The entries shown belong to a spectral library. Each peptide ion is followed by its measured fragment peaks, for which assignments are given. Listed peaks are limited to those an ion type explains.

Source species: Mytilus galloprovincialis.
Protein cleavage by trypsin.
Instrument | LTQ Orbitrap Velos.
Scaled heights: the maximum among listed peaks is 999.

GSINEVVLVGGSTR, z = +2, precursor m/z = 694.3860
158.093 231 y_1-NH3
175.120 893 y_1
240.135 295 b_3-H2O
259.141 150 y_2-NH3
343.160 268 internal-NEV
420.222 133 y_4
460.216 130 y_5-NH3
477.243 650 y_5
576.312 406 y_6
689.397 682 y_7
788.466 999 y_8
887.533 468 y_9
1016.577 172 y_10
1130.621 178 y_11
Probability: 0.99

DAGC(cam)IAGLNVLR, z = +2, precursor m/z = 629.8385
133.044 203 C(cam) immonium
143.119 195 internal-GL-CO
157.135 58 internal-IA-CO
158.093 118 y_1-NH3
159.077 999 a_2
171.114 139 internal-GL
175.120 452 y_1
185.130 115 internal-IA
186.125 253 internal-NV-CO
187.072 856 b_2
190.066 126 internal-GC(cam)-CO
214.120 88 internal-NV
218.061 320 internal-GC(cam)
226.083 103 b_3-H2O
228.135 195 internal-LN
242.151 204 internal-IAG
244.094 203 b_3
246.129 289 internal-C(cam)I-CO
271.178 144 y_2-NH3
274.123 48 internal-C(cam)I
285.157 196 internal-GLN
288.204 107 y_2
289.098 80 internal-AGC(cam)
327.204 52 internal-LNV
356.197 115 internal-AGLN
376.131 79 a_4
384.226 51 internal-GLNV
387.275 49 y_3
404.126 118 b_4
484.292 62 y_4-NH3
501.317 108 y_4
614.403 58 y_5
671.424 544 y_6
742.462 968 y_7
855.545 364 y_8
1072.599 61 y_10
Probability: 0.99

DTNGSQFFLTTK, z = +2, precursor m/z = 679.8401
120.082 204 F immonium
129.103 153 y_1-H2O
147.114 290 y_1
172.073 215 internal-NG
185.093 102 internal-TT-H2O
189.088 936 a_2
197.129 109 internal-LT-H2O
198.089 179 internal-TN-H2O
199.072 523 b_2-H2O
203.105 104 internal-TT
215.140 147 internal-LT
216.099 419 internal-TN
217.083 455 b_2
230.151 238 y_2-H2O
233.166 164 internal-FL-CO
248.162 832 y_2
255.110 116 internal-TNG-H2O
261.161 148 internal-FL
267.151 243 internal-FF-CO
273.121 142 internal-TNG
276.136 193 internal-QF
295.146 310 internal-FF
313.115 95 b_3-H2O
349.210 999 y_3
363.169 129 internal-SQF
370.137 146 b_4-H2O
388.147 125 b_4
408.230 101 internal-FFL
423.205 187 internal-QFF
444.280 121 y_4-H2O
462.295 489 y_4
609.365 399 y_5
756.433 428 y_6
867.468 152 y_7-NH3
884.498 125 y_7
971.526 117 y_8
1028.548 219 y_9
1142.596 94 y_10
Probability: 0.99